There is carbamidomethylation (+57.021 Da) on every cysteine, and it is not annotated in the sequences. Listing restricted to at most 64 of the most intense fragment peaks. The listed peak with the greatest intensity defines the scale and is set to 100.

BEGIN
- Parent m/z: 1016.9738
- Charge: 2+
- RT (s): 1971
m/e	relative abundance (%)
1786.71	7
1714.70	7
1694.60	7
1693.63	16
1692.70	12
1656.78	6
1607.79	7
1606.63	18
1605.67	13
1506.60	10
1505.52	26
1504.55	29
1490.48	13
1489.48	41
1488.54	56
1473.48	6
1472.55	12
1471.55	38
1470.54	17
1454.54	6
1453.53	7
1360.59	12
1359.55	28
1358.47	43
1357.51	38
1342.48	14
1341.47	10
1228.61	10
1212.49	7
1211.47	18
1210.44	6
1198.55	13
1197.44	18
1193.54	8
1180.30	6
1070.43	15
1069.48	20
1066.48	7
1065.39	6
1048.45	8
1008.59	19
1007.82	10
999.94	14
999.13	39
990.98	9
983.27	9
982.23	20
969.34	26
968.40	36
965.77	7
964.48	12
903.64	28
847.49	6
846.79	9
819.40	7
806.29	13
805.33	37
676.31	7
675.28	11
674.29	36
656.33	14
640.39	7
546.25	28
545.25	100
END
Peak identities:
* 545.25 = y5
* 674.29 = y6 +E
* 805.33 = y7 +M
* 968.40 = y8 +Y
* 1069.48 = y9 +T
* 1197.44 = y10 +Q
* 1357.51 = y11 +C
* 1504.55 = y12 +F
* 1605.67 = y13 +T
* 1692.70 = y14 +S
* 846.79 = y14++
* 903.64 = y15++ +L
* 676.31 = b6
* 964.48 = b8 +CQ
* 1065.39 = b9 +T
* 1228.61 = b10 +Y
* 1488.54 = b12 +ME
* 1714.70 = b14 +PE
* 656.33 = y6-H2O
* 819.40 = b7-NH3
* 1048.45 = b9-NH3
* 1210.44 = b10-H2O
* 1211.47 = b10-NH3
* 1341.47 = b11-H2O
* 1342.48 = b11-NH3
* 1470.54 = b12-H2O
* 1471.55 = b12-NH3
* 1007.82 = parent-H2O++
* 546.25 = y5 iso1
* 675.28 = y6 iso1
* 806.29 = y7 iso1
* 969.34 = y8 iso1
* 1070.43 = y9 iso1
* 1198.55 = y10 iso1
* 1212.49 = b10-NH3 iso1
* 1472.55 = b12-NH3 iso1
* 1489.48 = b12 iso1
* 1505.52 = y12 iso1
Best candidate: LNLSTFCQTYMEPEATK
Match confidence: confident
PTMs: only the fixed ones
Molecular formula: C88H137N21O30S2
Calculated monoisotopic mass: 2031.9282 Da
Mass error: +2.4 ppm

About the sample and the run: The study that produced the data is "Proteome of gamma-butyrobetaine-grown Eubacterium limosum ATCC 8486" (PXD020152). Species of origin: Eubacterium limosum. Sample details: strain: ATCC 8486; genome: CP019962.1; material: cells; treatment: gamma-butyrobetaine as growth substrate; dose: 50 mM; medium: defined anaerobic low salt medium. Enzymatic digestion was performed using trypsin. Instrument of acquisition: Orbitrap Fusion. Fragments were measured at unit resolution, so match them within 0.5 m/z.